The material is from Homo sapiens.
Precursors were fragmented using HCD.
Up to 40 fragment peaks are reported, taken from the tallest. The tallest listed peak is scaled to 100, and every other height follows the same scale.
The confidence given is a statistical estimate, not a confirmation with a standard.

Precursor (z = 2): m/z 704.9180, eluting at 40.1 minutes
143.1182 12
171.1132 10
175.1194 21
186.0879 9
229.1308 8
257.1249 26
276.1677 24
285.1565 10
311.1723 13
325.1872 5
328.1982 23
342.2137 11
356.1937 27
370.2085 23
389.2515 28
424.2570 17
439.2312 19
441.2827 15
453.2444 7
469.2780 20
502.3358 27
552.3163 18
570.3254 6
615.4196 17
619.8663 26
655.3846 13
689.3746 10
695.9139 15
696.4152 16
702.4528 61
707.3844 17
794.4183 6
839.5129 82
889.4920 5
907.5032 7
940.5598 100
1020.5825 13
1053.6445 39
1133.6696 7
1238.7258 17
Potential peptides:
- VAGGALTHSLLLTR (99%)
PTMs: none; Calculated monoisotopic mass: 1407.8198 Da; Precursor error: +1.2 ppm; Matched intensity: 90%; Source protein: ATPase PAAT (PAAT, Q9H8K7); Taxon: Homo sapiens; Measured neutral mass: 1407.821 Da
Peak annotations:
mz,ion
143.1182,a2
171.1132,b2
175.1194,y1
186.0879,int(AGG)
257.1249,int(AGGA)
276.1677,y2
285.1565,b4
328.1982,a5
356.1937,b5
389.2515,y3
439.2312,int(LTHS)
441.2827,a6
469.2780,b6
502.3358,y4
552.3163,b7-H2O
570.3254,b7
615.4196,y5
619.8663,y12++
655.3846,y13++
689.3746,b8-H2O
695.9139,p-H2O++
696.4152,p-H2O++ 13C
702.4528,y6
707.3844,b8
794.4183,b9
839.5129,y7
889.4920,b10-H2O
907.5032,b10
940.5598,y8
1020.5825,b11
1053.6445,y9
1133.6696,b12
1238.7258,y12